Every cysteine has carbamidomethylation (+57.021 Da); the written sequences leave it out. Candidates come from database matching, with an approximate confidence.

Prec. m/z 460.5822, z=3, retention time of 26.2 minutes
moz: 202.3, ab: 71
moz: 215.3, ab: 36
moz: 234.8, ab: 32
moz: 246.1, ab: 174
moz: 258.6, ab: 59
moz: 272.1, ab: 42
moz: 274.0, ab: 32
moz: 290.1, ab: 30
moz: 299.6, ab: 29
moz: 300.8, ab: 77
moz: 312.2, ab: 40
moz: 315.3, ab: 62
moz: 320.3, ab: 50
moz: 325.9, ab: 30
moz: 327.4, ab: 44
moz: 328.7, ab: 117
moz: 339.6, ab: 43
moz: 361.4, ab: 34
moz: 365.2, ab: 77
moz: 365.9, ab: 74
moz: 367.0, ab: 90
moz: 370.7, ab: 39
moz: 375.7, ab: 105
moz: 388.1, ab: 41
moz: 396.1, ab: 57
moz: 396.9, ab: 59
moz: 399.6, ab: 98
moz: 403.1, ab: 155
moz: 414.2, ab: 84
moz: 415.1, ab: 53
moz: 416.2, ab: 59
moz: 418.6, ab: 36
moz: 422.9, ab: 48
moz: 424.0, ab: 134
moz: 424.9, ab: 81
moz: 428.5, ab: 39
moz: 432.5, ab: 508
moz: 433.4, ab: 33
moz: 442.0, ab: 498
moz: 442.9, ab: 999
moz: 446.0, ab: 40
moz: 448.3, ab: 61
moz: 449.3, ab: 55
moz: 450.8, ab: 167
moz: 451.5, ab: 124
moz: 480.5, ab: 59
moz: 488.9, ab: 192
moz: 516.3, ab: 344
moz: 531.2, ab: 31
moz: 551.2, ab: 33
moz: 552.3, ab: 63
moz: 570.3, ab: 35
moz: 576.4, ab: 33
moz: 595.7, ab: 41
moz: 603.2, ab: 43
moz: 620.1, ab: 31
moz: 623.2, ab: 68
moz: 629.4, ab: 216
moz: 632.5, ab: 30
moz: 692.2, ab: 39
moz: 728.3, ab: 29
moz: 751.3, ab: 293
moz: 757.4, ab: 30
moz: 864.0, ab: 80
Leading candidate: HAEVDAQLIEVR (0.99)
Modifications: none
Calculated monoisotopic mass: 1378.7205 Da
Mass error: +3.1 ppm
Backbone bonds with an ion: 6 of 11
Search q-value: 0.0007
From protein: ATP synthase subunit b (atpF, A0A2T5IN75)
Protein positions: 67-78
Taxon: Trichococcus patagoniensis
Annotated peaks: y2 (274.0), y3 (403.1), b8-H2O++ or b8-NH3++ (424.0), b8++ (432.5), y4 (516.3), b5 (552.3), b6 (623.2), y5 (629.4), b7 (751.3), y6 (757.4)

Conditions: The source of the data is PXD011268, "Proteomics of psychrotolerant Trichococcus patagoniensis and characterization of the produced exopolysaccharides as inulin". The sample material stems from Trichococcus patagoniensis. Cleaved with trypsin. Acquired on LTQ Orbitrap with CID. MS2 resolution: low (0.5 m/z tolerance).